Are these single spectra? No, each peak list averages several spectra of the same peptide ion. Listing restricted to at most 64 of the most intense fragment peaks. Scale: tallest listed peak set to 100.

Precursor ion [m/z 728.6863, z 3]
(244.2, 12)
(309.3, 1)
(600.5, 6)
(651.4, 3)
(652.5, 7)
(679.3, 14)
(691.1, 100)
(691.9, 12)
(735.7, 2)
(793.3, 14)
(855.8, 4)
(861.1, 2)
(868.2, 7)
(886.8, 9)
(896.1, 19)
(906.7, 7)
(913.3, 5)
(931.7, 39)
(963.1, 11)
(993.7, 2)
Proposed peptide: NPIAAVTHNRS(ph)DLDNEIPK (0.60); alternatively NPIAAVT(ph)HNRSDLDNEIPK (0.30)
Fragment assignments, assuming the first:
244.2	y2
600.5	y5
691.1	y11²⁺
679.3	b12²⁺
793.3	b14²⁺
886.8	y15-NH3²⁺

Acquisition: Derived from Plasmodium falciparum. The fragments were produced by CID. Fragment m/z values are accurate only to about 0.5.